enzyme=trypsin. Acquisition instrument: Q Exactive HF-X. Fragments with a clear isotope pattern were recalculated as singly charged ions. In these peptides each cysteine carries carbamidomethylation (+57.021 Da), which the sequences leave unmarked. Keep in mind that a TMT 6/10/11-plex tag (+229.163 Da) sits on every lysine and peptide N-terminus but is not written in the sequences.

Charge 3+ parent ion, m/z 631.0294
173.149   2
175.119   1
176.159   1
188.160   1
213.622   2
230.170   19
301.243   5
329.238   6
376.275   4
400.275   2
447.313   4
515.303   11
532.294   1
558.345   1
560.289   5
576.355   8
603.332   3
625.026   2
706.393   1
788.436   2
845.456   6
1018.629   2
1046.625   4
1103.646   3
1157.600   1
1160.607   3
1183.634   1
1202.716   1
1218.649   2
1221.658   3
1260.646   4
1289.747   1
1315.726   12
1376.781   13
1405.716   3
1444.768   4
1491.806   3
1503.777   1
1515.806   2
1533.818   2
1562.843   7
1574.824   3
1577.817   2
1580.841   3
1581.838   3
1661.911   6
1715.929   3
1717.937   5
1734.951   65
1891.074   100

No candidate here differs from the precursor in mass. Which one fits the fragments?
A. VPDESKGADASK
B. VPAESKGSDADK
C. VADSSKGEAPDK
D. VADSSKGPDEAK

D, that is, VADSSKGPDEAK. How many b and y ions does each candidate match? 4 for A, 4 for B, 14 for C and 18 for D.

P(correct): 0.99
Peak identities: 1891.07 -> prec+, 230.17 -> tag ion, 1376.78 -> y9+, 1315.73 -> b9+, 515.30 -> b3+, 576.36 -> y3+, 1562.84 -> y11+, 845.46 -> y6+, 329.24 -> b1+, 301.24 -> a1+, 1046.63 -> b6+, 447.31 -> y2+, 1444.77 -> b10+, 376.28 -> y1+, 1103.65 -> b7+, 1491.81 -> y10+, 788.44 -> y5+, 400.28 -> b2+, 625.03 -> prec-H2O+++, 1018.63 -> a6+, 1515.81 -> b11+, 1202.72 -> y7+, 558.35 -> y3-H2O+, 1289.75 -> y8+